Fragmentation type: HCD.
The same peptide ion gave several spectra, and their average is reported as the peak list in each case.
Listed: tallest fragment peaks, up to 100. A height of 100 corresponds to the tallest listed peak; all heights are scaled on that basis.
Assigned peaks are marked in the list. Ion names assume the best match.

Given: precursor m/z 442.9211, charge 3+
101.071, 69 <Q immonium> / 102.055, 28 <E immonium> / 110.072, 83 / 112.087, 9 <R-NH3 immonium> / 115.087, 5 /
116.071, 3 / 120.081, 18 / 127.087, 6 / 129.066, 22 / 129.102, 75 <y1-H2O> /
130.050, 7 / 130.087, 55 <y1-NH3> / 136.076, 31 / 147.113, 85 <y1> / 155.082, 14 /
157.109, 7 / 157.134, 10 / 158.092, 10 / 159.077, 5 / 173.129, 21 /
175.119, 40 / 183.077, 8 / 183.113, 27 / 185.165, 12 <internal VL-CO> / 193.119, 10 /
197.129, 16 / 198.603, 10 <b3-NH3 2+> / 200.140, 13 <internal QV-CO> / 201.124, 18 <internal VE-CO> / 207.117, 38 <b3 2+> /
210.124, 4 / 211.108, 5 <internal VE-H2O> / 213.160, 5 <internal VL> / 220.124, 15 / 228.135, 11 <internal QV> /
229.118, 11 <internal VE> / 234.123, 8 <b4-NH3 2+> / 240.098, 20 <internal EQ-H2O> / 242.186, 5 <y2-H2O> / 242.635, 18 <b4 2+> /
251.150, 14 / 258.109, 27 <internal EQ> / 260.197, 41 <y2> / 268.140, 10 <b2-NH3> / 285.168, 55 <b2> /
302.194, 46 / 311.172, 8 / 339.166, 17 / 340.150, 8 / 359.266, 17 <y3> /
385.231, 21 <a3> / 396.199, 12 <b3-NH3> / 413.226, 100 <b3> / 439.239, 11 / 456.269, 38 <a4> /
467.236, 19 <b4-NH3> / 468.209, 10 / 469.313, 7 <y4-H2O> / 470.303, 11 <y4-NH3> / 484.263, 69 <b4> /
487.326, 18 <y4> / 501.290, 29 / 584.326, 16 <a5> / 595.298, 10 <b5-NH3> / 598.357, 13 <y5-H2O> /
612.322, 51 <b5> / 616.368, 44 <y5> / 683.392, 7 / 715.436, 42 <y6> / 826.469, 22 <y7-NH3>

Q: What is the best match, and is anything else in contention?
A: RQQAQVEQVLK (high)

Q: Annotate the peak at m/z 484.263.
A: The m/z 484.263 peak is b4, meaning the first 4 residues (RQQA), charge 1+.

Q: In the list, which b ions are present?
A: b2, b3, b4 and b5.

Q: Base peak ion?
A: The peak at m/z 413.226 comes from b3, that is, the first 3 residues (RQQ), charge 1+.

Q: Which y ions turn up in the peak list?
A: y1, y2, y3, y4, y5 and y6.